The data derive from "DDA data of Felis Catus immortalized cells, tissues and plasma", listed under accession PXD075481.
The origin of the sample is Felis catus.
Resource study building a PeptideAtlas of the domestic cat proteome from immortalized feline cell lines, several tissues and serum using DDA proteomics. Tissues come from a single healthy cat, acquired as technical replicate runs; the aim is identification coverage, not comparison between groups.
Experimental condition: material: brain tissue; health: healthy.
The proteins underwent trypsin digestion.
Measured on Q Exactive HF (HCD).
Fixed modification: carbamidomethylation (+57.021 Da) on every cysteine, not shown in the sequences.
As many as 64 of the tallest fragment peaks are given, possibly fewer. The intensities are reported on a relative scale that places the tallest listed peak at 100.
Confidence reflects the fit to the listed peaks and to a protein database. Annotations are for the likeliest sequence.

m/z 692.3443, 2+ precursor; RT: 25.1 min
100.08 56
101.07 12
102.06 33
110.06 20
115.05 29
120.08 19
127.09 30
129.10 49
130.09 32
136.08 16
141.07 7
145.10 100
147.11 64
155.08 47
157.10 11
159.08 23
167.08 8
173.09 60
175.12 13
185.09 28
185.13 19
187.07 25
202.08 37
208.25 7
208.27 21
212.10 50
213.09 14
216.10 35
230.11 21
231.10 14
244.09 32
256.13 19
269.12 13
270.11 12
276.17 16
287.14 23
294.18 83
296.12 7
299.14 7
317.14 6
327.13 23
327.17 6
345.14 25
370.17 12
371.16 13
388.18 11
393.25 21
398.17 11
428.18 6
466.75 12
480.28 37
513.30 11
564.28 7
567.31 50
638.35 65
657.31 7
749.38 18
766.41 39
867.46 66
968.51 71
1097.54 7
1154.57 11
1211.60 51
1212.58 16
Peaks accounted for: 147.11 = y(1), 294.18 = y(2), 393.25 = y(3), 480.28 = y(4), 567.31 = y(5), 638.35 = y(6), 766.41 = y(7), 867.46 = y(8), 968.51 = y(9), 1097.54 = y(10), 1154.57 = y(11), 1211.60 = y(12), 173.09 = b(2), 230.11 = b(3), 287.14 = b(4), 129.10 = y(1)-H2O, 130.09 = y(1)-NH3, 749.38 = y(7)-NH3, 155.08 = b(2)-H2O, 212.10 = b(3)-H2O, 269.12 = b(4)-H2O, 398.17 = b(5)-H2O, 145.10 = a(2), 115.05 = internal GG, 141.07 = internal TG-H2O, 159.08 = internal TG, 187.07 = internal GE, 213.09 = internal ET-H2O, 216.10 = internal TGG, 231.10 = internal ET, 244.09 = internal GGE, 345.14 = internal TGGE, 388.18 = internal TQAS, 101.07 = Imm-Q, 102.06 = Imm-E, 120.08 = Imm-F
Peptide call: ATGGETTQASSVFK, probability 99%
Error: +4.5 ppm
Cleavages seen: 12 of 13
Protein: Microtubule-associated protein (MAP2, A0ABI7YUH5)
Protein positions: 1682-1695
Species: Felis catus